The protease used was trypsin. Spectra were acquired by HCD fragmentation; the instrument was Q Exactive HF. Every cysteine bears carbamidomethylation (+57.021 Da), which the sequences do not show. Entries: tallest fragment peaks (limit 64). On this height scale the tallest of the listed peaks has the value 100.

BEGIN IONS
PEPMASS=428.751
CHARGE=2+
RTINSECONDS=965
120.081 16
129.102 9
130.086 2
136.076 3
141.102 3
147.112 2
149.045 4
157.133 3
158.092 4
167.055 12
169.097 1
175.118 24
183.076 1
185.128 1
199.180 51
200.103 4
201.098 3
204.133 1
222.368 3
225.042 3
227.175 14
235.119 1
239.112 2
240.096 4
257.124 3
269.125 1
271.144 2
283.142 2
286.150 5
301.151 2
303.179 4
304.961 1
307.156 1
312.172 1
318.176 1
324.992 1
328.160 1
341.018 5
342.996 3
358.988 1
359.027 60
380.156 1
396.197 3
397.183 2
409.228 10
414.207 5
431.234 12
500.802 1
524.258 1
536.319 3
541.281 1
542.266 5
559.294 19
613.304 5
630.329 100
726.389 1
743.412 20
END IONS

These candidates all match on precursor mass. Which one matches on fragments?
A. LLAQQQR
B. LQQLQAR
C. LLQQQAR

It is A, LLAQQQR.

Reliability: 99%
Peaks accounted for:
- 630.329: y(5)
- 199.180: a(2)
- 175.118: y(1)
- 743.412: y(6)
- 559.294: y(4)
- 227.175: b(2)
- 431.234: y(3)
- 542.266: y(4)-NH3
- 286.150: y(2)-NH3
- 613.304: y(5)-NH3
- 414.207: y(3)-NH3
- 158.092: y(1)-NH3
- 303.179: y(2)
- 200.103: int AQ
- 157.133: int LA-CO
- 257.124: int QQ
- 536.319: b(5)-H2O
- 726.389: y(6)-NH3
- 328.160: int AQQ
- 541.281: y(4)-H2O
- 185.128: int LA
- 307.156: y(5)-NH3++